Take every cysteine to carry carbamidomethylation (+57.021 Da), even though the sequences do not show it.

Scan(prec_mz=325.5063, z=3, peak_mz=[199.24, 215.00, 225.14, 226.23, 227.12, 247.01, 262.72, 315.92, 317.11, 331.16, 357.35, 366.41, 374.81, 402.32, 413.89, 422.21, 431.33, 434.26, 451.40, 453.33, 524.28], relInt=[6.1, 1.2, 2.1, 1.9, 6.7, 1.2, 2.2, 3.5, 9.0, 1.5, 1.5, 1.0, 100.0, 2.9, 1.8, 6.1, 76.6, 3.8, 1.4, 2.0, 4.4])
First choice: ILSHAYDR
Probability: 0.99
Molecular formula: C43H67N13O13 | Theoretical neutral mass: 973.4981 Da | Share of listed intensity explained: 81% | Bonds covered: 4 of 7 | Source protein: Heat shock protein (Os01g0180800, A0A8J8XXV6) | Species: Oryza sativa | Observed mass: 973.497 Da | Residues the ladder does not order: S3-H4, Y6-R8
Labelled peaks: 374.81 is y6^2 | 431.33 is y7^2 | 199.24 is a2 | 524.28 is y4 | 262.72 is y4^2 | 453.33 is y3

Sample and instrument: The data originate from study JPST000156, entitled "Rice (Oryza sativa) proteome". Sample: Oryza sativa. The sample: material: undifferentiated cultured cells; extract: tryptic digest. Digestion: trypsin. Acquisition instrument: LTQ Orbitrap. Fragment tolerance: 0.5 m/z.